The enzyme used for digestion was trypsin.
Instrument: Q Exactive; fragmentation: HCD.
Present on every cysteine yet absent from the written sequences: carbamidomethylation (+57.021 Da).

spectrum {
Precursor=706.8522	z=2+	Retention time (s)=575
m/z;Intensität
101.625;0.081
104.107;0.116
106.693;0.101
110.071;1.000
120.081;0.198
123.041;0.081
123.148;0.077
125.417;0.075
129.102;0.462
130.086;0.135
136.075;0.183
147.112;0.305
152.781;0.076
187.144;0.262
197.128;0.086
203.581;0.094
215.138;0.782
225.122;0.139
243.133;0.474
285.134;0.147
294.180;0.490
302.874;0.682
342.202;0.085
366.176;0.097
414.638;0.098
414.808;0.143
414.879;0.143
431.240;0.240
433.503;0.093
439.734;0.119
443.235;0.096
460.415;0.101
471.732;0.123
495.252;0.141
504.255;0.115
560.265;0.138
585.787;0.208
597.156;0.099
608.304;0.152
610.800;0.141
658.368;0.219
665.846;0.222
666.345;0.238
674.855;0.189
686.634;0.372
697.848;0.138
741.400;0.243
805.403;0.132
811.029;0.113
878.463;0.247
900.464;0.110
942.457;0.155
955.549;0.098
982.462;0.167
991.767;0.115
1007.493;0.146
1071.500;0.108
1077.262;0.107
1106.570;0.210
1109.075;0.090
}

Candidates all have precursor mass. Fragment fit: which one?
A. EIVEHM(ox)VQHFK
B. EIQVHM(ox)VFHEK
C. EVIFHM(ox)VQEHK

A. Matched b and y ions: 14 for A, 3 for B and 3 for C.

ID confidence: secure, 99%
Matched peaks: 147.11 [y(1)+]; 294.18 [y(2)+]; 431.24 [y(3)+]; 658.37 [y(5)+]; 805.40 [y(6)+]; 942.46 [y(7)+]; 471.73 [y(7)++]; 1071.50 [y(8)+]; 585.79 [y(9)++]; 243.13 [b(2)+]; 342.20 [b(3)+]; 608.30 [b(5)+]; 982.46 [b(8)+]; 560.27 [b(9)++]; 129.10 [y(1)-H2O+]; 130.09 [y(1)-NH3+]; 741.40 [y(6)-CH4SO+]; 878.46 [y(7)-CH4SO+]; 439.73 [y(7)-CH4SO++]; 1106.57 [y(9)-CH4SO+]; 225.12 [b(2)-H2O+]; 215.14 [a(2)+]; 674.86 [parent-CH4SO++]; 697.85 [parent-H2O++]; 285.13 [internal-HF]; 366.18 [internal-VEH]; 110.07 [Imm-H]; 120.08 [Imm-F]